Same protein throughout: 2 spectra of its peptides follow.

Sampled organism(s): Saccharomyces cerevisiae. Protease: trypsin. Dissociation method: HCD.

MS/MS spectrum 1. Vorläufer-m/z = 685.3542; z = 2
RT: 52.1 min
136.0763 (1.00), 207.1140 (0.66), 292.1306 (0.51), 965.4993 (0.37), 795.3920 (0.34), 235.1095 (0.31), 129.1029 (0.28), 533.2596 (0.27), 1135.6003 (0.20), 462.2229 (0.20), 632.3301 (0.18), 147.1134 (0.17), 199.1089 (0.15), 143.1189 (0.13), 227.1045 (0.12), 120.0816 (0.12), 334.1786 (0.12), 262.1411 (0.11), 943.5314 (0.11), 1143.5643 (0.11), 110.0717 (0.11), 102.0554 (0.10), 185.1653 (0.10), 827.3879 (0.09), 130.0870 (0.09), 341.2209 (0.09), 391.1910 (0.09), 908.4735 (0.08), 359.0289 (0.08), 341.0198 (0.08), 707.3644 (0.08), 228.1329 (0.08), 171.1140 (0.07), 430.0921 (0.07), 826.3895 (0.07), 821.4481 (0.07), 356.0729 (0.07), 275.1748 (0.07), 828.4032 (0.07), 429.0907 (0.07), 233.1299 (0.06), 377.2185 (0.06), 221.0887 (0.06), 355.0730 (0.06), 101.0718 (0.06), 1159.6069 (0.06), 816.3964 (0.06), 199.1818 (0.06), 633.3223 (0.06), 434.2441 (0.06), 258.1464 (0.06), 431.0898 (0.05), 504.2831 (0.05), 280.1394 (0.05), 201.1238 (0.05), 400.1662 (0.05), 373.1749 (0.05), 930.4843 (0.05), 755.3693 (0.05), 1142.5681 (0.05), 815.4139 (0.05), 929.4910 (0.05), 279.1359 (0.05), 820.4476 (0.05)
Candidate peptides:
  AYGLGIYVAAEDK - 99%
Peaks accounted for: 147.1134 is y1 | 262.1411 is y2 | 462.2229 is y4 | 533.2596 is y5 | 632.3301 is y6 | 795.3920 is y7 | 908.4735 is y8 | 965.4993 is y9 | 1135.6003 is y11 | 235.1095 is b2 | 292.1306 is b3 | 129.1029 is y1-H2O | 130.0870 is y1-NH3 | 373.1749 is y3-H2O | 207.1140 is a2 | 143.1189 is internal GL-CO | 171.1140 is internal GL | 334.1786 is internal YGL | 341.2209 is internal GLGI | 102.0554 is E immonium | 136.0763 is Y immonium

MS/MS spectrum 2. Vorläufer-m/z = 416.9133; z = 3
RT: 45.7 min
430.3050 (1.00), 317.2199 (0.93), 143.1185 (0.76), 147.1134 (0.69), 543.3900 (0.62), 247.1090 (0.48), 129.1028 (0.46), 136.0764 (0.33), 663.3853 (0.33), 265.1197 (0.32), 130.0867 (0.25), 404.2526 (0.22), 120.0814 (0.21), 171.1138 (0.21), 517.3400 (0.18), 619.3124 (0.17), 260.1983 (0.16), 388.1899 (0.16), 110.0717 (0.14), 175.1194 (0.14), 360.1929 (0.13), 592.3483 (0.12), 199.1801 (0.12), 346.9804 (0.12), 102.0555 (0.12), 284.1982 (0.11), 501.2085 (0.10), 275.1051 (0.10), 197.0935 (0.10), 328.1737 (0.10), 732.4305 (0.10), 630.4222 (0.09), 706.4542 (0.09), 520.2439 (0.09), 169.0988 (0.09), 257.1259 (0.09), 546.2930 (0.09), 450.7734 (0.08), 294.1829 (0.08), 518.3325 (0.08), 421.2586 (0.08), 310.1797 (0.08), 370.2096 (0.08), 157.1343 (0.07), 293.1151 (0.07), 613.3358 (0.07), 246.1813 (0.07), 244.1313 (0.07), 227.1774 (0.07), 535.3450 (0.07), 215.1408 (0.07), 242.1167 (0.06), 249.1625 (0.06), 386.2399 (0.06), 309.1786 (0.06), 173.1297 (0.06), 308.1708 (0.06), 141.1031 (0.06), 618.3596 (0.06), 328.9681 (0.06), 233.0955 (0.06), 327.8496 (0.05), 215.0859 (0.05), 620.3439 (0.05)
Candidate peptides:
  KDEFVILGTVK - 99%
Peaks accounted for: 147.1134 is y1 | 246.1813 is y2 | 404.2526 is y4 | 517.3400 is y5 | 630.4222 is y6 | 244.1313 is b2 | 520.2439 is b4 | 619.3124 is b5 | 129.1028 is y1-H2O | 130.0867 is y1-NH3 | 386.2399 is y4-H2O | 102.0555 is E immonium | 120.0814 is F immonium

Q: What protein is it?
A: Altered inheritance of mitochondria protein 46, mitochondrial (AIM46, P38885).

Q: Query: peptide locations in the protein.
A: AYGLGIYVAAEDK (116-128), KDEFVILGTVK (265-275).

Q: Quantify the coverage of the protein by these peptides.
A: In residues: 24 of 310, or 8%.